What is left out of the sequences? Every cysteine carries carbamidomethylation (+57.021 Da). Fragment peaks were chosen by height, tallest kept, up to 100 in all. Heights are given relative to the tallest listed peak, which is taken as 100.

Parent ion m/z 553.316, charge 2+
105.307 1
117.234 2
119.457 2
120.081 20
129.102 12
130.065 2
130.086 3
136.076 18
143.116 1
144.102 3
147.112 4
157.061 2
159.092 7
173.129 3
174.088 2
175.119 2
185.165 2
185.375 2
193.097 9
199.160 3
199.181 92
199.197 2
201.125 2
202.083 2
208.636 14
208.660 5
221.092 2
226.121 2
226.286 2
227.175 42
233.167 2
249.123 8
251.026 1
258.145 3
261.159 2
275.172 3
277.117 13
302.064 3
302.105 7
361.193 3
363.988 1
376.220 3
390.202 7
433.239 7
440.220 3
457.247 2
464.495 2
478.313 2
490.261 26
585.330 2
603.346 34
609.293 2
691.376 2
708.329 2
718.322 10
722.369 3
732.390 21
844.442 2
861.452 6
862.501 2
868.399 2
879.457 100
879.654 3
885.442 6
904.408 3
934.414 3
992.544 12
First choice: IIFELGGTQK
Probability: 99%
PTMs: none
Bond coverage: 9 of 9
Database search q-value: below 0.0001
Measured neutral mass: 1104.617 Da
Order not fixed by the main ion series: none
Assigned peaks:
  120.081 F immonium
  129.102 y1-H2O
  130.086 y1-NH3
  147.112 y1
  199.181 a2
  227.175 b2
  233.167 internal IF-CO
  249.123 internal FE-CO
  258.145 y2-NH3
  261.159 internal IF
  275.172 y2
  277.117 internal FE
  376.220 y3
  390.202 internal IFE
  433.239 y4
  490.261 y5
  585.330 y6-H2O
  603.346 y6
  732.390 y7
  861.452 y8-H2O
  879.457 y8
  992.544 y9

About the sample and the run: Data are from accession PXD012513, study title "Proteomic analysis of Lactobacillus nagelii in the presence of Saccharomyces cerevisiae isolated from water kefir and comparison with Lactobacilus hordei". Experimental condition: organism: Liquorilactobacillus hordei; strain: TMW 1.1822; material: whole culture cells; treatment: none (single culture); time: 10 hour; medium: water kefir medium. The proteins underwent trypsin digestion. Which instrument and fragmentation? Q Exactive HF and HCD.